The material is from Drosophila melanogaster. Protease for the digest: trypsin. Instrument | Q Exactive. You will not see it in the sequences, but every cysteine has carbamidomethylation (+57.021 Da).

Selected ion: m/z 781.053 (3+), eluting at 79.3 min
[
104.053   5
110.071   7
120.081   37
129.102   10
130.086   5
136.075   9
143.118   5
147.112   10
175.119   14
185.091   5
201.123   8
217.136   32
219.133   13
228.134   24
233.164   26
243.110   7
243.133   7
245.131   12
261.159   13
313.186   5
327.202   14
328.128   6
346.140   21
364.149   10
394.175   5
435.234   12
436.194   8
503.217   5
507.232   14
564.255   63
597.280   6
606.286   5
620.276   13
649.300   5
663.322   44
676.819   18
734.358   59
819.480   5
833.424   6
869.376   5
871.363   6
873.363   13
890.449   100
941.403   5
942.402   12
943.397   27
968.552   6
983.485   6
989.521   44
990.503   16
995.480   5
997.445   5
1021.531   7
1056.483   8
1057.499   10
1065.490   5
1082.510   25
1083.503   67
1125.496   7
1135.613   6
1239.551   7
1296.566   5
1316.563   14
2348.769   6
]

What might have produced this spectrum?
  FIECFTAQQNLVGVAVGATCR (prob. 0.99)

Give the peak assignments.
- 175.119: y1+
- 436.194: y3+
- 507.232: y4+
- 564.255: y5+
- 663.322: y6+
- 734.358: y7+
- 833.424: y8+
- 890.449: y9+
- 989.521: y10+
- 261.159: b2+
- 869.376: b7+
- 997.445: b8+
- 1125.496: b9+
- 1239.551: b10+
- 233.164: a2+
- 228.134: int NL
- 243.110: int QN
- 243.133: int IE
- 327.202: int NLV
- 120.081: imm F

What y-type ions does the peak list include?
y1, y3, y4, y5, y6, y7, y8, y9 and y10.

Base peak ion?
m/z 890.449, ion y9+, the last 9 residues (GVAVGATCR), charge 1+.

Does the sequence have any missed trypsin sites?
None were missed.

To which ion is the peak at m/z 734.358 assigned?
m/z 734.358 represents y7+, namely the last 7 residues (AVGATCR), charge 1+.